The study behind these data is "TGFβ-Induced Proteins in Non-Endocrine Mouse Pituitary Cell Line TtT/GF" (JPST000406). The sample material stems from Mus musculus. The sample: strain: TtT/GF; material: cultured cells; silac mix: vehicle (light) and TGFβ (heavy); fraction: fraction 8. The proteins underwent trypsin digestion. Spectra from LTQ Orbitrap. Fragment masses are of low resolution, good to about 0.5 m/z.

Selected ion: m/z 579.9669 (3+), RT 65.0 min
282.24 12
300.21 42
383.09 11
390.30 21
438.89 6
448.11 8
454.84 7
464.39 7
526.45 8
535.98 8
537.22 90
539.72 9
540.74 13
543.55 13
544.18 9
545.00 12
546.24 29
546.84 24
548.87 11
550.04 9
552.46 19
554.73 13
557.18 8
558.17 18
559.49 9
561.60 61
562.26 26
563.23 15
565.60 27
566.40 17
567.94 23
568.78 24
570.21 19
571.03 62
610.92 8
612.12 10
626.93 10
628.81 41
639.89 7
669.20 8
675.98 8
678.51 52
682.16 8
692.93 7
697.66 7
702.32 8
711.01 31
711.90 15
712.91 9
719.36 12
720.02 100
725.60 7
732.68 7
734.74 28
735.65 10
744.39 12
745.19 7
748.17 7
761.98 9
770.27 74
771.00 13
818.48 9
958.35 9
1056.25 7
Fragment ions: 300.21 (y2), 744.39 (y6), 628.81 (y10++), 678.51 (y11++), 734.74 (y12++), 770.27 (y13++), 383.09 (b4), 448.11 (b8++), 554.73 (b10++), 720.02 (b13++), 282.24 (y2-H2O), 464.39 (b5-H2O), 711.01 (b13-H2O++)
Possible peptides:
* TPALVFEHVNNTDFK(+6)	0.99
Modified residues: a heavy SILAC label on K15
Elemental formula: C73[13C]6H118N20O24
Intensity explained: 35%
Bonds covered: 8 of 14
Species: Mus musculus
Order not fixed by the main ion series: T1-P2, F6-H8, N11-D13, F14-K15